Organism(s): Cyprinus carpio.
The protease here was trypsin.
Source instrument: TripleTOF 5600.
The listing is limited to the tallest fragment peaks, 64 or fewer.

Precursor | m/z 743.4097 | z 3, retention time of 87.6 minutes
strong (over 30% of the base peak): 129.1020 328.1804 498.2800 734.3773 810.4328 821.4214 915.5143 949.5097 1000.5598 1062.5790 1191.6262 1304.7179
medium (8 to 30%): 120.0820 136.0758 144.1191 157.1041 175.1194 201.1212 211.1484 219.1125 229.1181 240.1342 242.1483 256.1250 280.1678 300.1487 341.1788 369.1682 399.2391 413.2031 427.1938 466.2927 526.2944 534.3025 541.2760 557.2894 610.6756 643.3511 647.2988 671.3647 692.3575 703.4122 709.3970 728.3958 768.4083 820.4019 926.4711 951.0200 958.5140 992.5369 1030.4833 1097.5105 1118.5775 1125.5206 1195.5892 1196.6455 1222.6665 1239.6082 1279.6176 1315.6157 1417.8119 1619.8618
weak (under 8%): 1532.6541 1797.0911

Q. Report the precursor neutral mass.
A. 2227.207 Da, i.e. (m/z − 1.00728) × 3.

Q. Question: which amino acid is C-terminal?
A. R = arginine.

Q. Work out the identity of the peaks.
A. 175.1194: y_1 +R, 734.3773: y_6, 821.4214: y_7 +S, 949.5097: y_8 +K, 1062.5790: y_9 +I, 1191.6262: y_10 +E, 1304.7179: y_11 +I, 1417.8119: y_12 +I, 709.3970: y_12++, 1619.8618: y_14 +SD, 810.4328: y_14++, 915.5143: y_16++ +PI, 951.0200: y_17++ +A, 1000.5598: y_18++ +V, 229.1181: b_2 +LD, 328.1804: b_3 +V, 201.1212: a_2, 413.2031: PISD internal, 120.0820: Imm-F

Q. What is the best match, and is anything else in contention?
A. LDVAPISDIIEIKSPDTFVR (confidence 99%)